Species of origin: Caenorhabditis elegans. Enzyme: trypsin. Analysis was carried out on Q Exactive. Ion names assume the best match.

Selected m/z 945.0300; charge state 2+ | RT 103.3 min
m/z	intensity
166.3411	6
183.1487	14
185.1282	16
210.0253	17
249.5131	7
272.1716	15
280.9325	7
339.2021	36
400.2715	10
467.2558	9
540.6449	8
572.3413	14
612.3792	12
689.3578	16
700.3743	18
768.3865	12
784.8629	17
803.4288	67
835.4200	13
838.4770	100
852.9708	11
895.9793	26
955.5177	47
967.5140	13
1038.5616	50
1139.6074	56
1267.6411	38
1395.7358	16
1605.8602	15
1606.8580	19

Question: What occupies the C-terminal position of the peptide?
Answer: R, that is, arginine.

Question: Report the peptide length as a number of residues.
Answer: It has 17 residues.

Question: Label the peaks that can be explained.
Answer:
272.1716  y2+ +PR
612.3792  y5+ +IVQ
838.4770  y7+ +PE
967.5140  y8+ +E
1038.5616  y9+ +A
1139.6074  y10+ +T
1267.6411  y11+ +Q
1395.7358  y12+ +Q
1605.8602  y14+ +PI
803.4288  y14++
852.9708  y15++ +V
185.1282  b2+ +LA
689.3578  y12-H2O++
339.2021  PIQ internal
1606.8580  y14+ isotope

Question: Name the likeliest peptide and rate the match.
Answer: LAVPIQQTAEPEIVQPR
Confidence in the match: almost certain, 99%

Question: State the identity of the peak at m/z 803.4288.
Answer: The peak at m/z 803.4288 is the ion y14++, which here means the last 14 residues (PIQQTAEPEIVQPR), charge 2+.